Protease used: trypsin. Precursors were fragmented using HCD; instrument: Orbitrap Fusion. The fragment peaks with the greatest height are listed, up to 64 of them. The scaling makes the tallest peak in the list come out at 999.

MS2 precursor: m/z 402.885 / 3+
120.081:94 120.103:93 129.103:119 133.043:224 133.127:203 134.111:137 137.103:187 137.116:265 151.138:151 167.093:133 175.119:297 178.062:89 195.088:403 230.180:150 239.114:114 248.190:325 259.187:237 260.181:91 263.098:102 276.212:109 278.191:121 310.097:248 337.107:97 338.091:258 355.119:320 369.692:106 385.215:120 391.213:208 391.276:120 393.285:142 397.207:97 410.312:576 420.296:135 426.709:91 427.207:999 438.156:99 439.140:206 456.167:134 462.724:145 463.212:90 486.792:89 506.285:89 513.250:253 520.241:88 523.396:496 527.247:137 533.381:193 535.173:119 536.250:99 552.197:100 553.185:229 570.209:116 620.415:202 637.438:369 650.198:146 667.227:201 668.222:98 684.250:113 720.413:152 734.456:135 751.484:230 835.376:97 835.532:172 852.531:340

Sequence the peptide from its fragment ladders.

The precursor is at m/z 402.885, its charge is 3+, and its neutral mass is 1205.633 Da.

y ladder, starting at 19.018 for water plus a proton, read from the C-terminus:
y1 151.138: +132.120 = K(+4.03)
y2 248.190: +97.052 = P
y3 410.312: +162.122 = R(+6.02)
y4 523.396: +113.084 = L/I
y5 637.438: +114.042 = N
y6 751.484: +114.046 = N
y7 852.531: +101.047 = T
The last y ion falls 354.11 short of MH+, which corresponds to a stretch that the mass alone does not identify

b series read N-terminus first; origin at a proton (1.007):
b 355.119: +354.112 = a stretch that the mass alone does not identify
b 456.167: +101.048 = T
b 570.209: +114.042 = N
b 684.250: +114.041 = N

Putting the steps together: <354.112>TNNLR(+6)PK(+4). This is not a full sequence. Any L could be I.

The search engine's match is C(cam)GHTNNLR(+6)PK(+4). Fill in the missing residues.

354.112: C(cam)GH, 354.111 by calculation
The whole peptide comes to 1205.633 Da, against 1205.633 measured.

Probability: 99%
Annotation: 410.312: y3, 523.396: y4, 195.088: internal GH, 637.438: y5, 852.531: y7, 248.190: y2, 355.119: b3, 751.484: y6, 553.185: b5-NH3, 133.043: a1, 133.127: y1-H2O, 620.415: y5-NH3, 667.227: b6-NH3, 151.138: y1, 230.180: y2-H2O, 393.285: y3-NH3, 134.111: y1-NH3, 734.456: y6-NH3, 456.167: b4, 167.093: internal GH-CO, 570.209: b5, 239.114: internal HT, 684.250: b6, 276.212: internal LR(+6), 552.197: b5-H2O, 438.156: b4-H2O, 337.107: b3-H2O, 397.207: prec-NH3^3+, 260.181: internal R(+6)P, 178.062: b3^2+, 520.241: b9-NH3^2+